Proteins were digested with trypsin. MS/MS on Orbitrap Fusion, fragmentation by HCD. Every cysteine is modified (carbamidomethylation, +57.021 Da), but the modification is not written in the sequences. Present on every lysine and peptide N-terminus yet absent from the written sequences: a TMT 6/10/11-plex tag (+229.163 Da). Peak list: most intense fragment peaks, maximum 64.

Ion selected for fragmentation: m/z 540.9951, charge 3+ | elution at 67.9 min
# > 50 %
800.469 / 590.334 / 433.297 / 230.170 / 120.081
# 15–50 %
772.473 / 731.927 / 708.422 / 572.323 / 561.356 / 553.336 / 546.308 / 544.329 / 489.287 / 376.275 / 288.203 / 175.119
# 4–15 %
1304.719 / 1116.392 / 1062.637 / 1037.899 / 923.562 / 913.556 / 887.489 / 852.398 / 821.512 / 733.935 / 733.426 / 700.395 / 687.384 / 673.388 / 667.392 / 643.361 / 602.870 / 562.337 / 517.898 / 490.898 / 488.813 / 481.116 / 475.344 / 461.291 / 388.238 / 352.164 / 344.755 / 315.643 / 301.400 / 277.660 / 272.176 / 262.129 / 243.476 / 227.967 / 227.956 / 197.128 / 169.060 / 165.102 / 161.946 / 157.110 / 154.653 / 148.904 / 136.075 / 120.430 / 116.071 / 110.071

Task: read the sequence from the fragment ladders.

For the precursor at m/z 540.9951 in charge state 3+, the neutral mass is 1619.963 Da.

Take water plus a proton (19.018) as the start and read the y series from the C-terminus:
y1 376.275: +357.257 = K(+229.16)
y2 433.297: +57.022 = G
y3 561.356: +128.059 = Q
y4 708.422: +147.066 = F
y5 821.512: +113.090 = L/I
Delta mass, final y ion to intact peptide (MH+): 799.46 = an unassigned stretch

Reading from the N-terminal end, the b series starts at a proton (1.007):
b2 388.238: +387.231 = a gap, perhaps A + S, or G + T, after taking off the terminal +229.16
b3 489.287: +101.049 = T
b4 590.334: +101.047 = T
b5 687.384: +97.050 = P
b6 800.469: +113.085 = L/I
b7 913.556: +113.087 = L/I

Result: <387.231>TTPLLFQGK, incomplete where a mass is shown. Read L as L or I.

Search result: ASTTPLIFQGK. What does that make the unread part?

387.231 Da is (tmt)-AS, whose residues add up to 387.232.
The peptide's calculated mass is 1619.965 Da.

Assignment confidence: 99%
Labelled peaks:
120.081  immonium F
230.170  tag ion
376.275  y1
388.238  b2
433.297  y2
461.291  a3
489.287  b3
544.329  y3-NH3
561.356  y3
562.337  a4
572.323  b4-H2O
590.334  b4
687.384  b5
708.422  y4
772.473  a6
800.469  b6
821.512  y5
913.556  b7